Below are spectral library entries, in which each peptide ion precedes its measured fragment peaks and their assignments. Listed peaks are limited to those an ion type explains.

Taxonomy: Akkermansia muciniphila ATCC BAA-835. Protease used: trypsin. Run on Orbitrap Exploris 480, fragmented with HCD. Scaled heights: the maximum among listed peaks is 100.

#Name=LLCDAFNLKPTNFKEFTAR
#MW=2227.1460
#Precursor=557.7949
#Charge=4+
#Product m/z	intensity	annotation
102.055	9	immonium E
120.081	71	immonium F
175.119	23	y1
199.180	100	a2
219.043	17	int CD
227.175	24	b2
242.186	8	int LK
262.118	12	int FN
290.081	32	int CDA
333.158	8	int AFN
494.272	28	y4
552.285	11	int FKEF
571.644	15	y14+++
588.316	8	int PTNFK
595.322	28	y15+++
605.815	60	y10++
623.315	61	y5
633.663	18	y16+++
661.342	13	y11-NH3++
668.000	77	y17+++
669.862	46	y11++
705.694	16	y18+++
726.409	14	y12++
751.410	21	y6
774.912	12	y13-NH3++
783.425	36	y13++
856.958	25	y14++
892.474	10	y15++
898.475	8	y7
949.987	11	y16++
1001.499	13	y17++
1193.590	7	y10-NH3
1210.620	62	y10
$$$$
Probability: 0.99